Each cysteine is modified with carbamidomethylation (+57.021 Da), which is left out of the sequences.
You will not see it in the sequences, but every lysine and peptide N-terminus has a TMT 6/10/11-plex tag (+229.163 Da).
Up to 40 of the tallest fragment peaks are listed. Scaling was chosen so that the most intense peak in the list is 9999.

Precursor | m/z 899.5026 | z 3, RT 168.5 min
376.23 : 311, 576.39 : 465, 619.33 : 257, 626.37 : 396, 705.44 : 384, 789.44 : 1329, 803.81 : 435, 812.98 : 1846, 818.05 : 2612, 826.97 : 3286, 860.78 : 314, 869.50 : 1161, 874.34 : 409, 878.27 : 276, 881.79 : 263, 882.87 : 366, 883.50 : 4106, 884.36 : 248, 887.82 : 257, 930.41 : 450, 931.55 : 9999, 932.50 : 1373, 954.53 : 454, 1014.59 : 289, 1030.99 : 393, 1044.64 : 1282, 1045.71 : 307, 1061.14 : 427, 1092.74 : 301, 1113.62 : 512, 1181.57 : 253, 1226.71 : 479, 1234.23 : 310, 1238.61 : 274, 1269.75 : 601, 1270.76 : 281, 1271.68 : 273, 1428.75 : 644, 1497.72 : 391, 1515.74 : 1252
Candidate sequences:
  PSVLYPQVLSDSHLPEESLK	confident
PTMs: only the fixed ones; Molecular formula: C117[13C]8H200N26[15N]2O37; Calculated monoisotopic mass: 2695.4838 Da; Error: +0.8 ppm; Intensity explained: 82%; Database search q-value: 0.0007; Protein match: Centrosome-associated protein ALMS1 (ALMS1, Q8TCU4); Residues: 1056-1075; Species: Homo sapiens; Neutral mass: 2695.486 Da; Order not shown by the fragments: P1-V3, P6-Q7, S10-D11, P15-E16, S18-L19
Peak assignments: y1+ = 376.23 | y3+ = 576.39 | b4+ = 626.37 | y4+ = 705.44 | b5+ = 789.44 | b13-H2O++ = 818.05 | b13++ = 826.97 | b6-NH3+ = 869.50 | b14++ = 883.50 | y6+ = 931.55 | y6+ isotope = 932.50 | y15++ = 954.53 | b7+ = 1014.59 | y7+ = 1044.64 | y7+ isotope = 1045.71 | b17++ = 1061.14 | y17++ = 1092.74 | b8+ = 1113.62 | y8+ = 1181.57 | b9+ = 1226.71 | b11+ = 1428.75 | b12-H2O+ = 1497.72 | b12+ = 1515.74

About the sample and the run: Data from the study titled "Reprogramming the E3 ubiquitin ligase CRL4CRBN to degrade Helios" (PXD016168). This one is from Homo sapiens. Experimental condition: run type: fraction series; strain: Jurkat; material: cells; health: T-cell acute lymphoblastic leukemia cell line; time: 4 hours; tmt channels: vehicle (DMSO) x3, ALV1 1 µM, ALV2 1 µM; fraction: 5. Digest: trypsin. Instrument: Orbitrap Fusion Lumos; fragmentation: CID. MS2 resolution: low (0.5 m/z tolerance).